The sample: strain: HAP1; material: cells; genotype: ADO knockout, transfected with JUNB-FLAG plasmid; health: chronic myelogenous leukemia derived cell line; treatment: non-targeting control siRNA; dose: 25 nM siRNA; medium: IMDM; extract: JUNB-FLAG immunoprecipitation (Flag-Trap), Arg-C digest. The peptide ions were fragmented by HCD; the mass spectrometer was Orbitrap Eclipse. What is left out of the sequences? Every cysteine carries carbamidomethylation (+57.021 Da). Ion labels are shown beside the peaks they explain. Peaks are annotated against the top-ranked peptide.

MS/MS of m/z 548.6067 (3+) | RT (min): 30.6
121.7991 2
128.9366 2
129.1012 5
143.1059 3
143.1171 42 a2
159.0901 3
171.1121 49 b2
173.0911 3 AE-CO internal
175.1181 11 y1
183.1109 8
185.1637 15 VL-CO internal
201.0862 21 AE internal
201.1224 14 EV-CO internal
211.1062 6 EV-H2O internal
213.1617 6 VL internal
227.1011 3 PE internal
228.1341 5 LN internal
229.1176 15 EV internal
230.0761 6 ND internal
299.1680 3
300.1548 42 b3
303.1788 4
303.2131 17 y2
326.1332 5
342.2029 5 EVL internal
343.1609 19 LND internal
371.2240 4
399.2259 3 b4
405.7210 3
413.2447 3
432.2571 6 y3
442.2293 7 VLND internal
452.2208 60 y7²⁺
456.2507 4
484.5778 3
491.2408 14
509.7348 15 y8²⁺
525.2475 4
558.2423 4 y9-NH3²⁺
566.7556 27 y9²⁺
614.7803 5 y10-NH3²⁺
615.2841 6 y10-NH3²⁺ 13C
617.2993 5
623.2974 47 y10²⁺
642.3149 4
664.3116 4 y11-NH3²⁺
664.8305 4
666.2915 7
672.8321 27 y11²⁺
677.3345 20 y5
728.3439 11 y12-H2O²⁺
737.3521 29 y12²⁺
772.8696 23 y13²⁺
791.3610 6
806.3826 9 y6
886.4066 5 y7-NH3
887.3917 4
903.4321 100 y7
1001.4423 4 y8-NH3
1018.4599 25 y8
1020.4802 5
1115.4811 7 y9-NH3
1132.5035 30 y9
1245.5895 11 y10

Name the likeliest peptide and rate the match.
VAEVLNDPENMEKR
Confidence in the match: near certain, 99%
Also possible: -

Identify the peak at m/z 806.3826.
m/z 806.3826: y6, the last 6 residues (ENMEKR), charge 1+.

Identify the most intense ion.
The peak at m/z 903.4321 is assigned to y7, which represents the last 7 residues (PENMEKR), charge 1+.

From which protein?
Kinesin light chain 1 (KLC1, Q07866), residues 506 to 519.

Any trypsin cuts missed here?
1 left uncut: after K13.